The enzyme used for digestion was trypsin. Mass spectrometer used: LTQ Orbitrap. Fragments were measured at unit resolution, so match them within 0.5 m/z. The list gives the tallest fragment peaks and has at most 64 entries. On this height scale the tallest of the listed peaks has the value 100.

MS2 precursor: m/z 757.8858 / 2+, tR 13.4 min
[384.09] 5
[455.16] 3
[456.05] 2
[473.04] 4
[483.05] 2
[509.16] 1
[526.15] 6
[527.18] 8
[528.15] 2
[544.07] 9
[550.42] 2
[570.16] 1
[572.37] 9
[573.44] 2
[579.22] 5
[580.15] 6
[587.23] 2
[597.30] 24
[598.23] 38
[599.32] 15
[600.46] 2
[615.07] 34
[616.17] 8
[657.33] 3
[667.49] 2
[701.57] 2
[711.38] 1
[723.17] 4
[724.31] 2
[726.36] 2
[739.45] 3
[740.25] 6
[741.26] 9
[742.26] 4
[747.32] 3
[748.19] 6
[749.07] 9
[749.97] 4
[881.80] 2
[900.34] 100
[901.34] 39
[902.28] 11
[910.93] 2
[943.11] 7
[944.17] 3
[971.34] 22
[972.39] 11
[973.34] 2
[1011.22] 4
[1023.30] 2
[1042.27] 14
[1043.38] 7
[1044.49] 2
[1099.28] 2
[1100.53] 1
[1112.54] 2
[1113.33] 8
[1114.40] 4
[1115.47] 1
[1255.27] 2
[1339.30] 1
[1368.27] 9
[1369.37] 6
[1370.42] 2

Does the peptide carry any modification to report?
Yes, record carbamidomethylation on C9.

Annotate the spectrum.
mz,ion
572.37,y5
900.34,y8 +PC(cam)A
971.34,y9 +A
1042.27,y10 +A
1113.33,y11 +A
657.33,y13(2+) +SL
473.04,b5
544.07,b6 +A
615.07,b7 +A
943.11,b10 +PC(cam)A
1368.27,b14
384.09,b4-H2O
455.16,b5-H2O
526.15,b6-H2O
527.18,b6-NH3
528.15,b6-NH3 M+1
573.44,y5 M+1
616.17,b7 M+1
901.34,y8 M+1
944.17,b10 M+1
972.39,y9 M+1
1043.38,y10 M+1
1114.40,y11 M+1
1369.37,b14 M+1

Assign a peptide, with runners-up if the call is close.
NSSLAAAPC(cam)APNTLK (high)

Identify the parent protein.
PrkA family serine protein kinase (C0Q88_24890, A0A2A4A9I3, Ralstonia pickettii), residues 344 to 358 (shared; other genes: 1).